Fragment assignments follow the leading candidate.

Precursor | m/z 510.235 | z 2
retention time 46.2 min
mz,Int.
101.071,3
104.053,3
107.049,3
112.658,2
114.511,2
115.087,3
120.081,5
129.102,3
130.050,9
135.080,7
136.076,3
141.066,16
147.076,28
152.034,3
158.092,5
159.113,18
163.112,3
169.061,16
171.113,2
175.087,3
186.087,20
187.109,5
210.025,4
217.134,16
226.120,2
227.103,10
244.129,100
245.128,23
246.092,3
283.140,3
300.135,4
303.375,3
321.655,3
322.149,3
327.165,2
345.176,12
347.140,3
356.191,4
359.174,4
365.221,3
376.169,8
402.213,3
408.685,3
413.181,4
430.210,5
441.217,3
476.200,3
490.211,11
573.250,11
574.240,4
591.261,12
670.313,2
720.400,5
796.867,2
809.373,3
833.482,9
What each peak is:
y1 +Q: 147.076
y2 +P: 244.129
y3 +T: 345.176
b2 +AN: 186.087
b3 +P: 283.140
b4 +F: 430.210
y1-NH3: 130.050
y2-H2O: 226.120
y2-NH3: 227.103
y3-H2O: 327.165
b2-NH3: 169.061
b4-NH3: 413.181
a2: 158.092
a4: 402.213
PF-CO internal: 217.134
PF internal: 245.128
MN internal: 246.092
MNT internal: 347.140
NPF internal: 359.174
PFM internal: 376.169
NPFM internal: 490.211
PFMNT internal: 591.261
Imm-Q: 101.071
Imm-M: 104.053
Imm-F: 120.081
Call: ANPFMNTPQ
Reliability: near certain
Chemical formula: C44H66N12O14S
Explained intensity: 69%
Cleavages seen: 6 of 8
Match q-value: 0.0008
Measured neutral mass: 1018.455 Da
Specificity: one end was not made by the enzyme
Order not shown by the fragments: A1-N2, M5-N6

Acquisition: Peptides were produced with trypsin as the protease. Spectra were acquired by HCD fragmentation; the instrument was Q Exactive.